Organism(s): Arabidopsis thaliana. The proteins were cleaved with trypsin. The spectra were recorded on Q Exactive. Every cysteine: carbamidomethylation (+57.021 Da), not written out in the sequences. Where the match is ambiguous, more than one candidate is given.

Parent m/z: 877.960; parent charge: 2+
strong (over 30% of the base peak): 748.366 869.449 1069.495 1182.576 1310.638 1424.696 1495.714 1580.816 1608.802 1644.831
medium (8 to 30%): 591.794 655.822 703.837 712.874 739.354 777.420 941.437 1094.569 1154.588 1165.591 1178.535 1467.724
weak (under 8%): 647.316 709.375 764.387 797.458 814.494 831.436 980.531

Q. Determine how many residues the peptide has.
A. It has 15 residues.

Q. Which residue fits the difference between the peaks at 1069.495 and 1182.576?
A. The peaks are 113.081 apart, matching leucine or isoleucine (L/I) with residue mass 113.084.

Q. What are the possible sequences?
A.
1. NSEPIREDQIQNAIK | 98%

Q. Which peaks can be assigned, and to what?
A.
b10++: 591.79
b11-NH3++: 647.32
b11++: 655.82
b12-H2O++: 703.84
b13-H2O++: 739.35
b13++: 748.37
y13++: 777.42
y7-NH3: 797.46
precursor-NH3++: 869.45
b8: 941.44
b9: 1069.50
a10: 1154.59
b10: 1182.58
b11: 1310.64
b12: 1424.70
a13: 1467.72
b13: 1495.71
a14: 1580.82
b14: 1608.80

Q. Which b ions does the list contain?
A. b8, b9, b10, b11, b12, b13 and b14.

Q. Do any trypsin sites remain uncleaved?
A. Yes: after R6 (1 in all).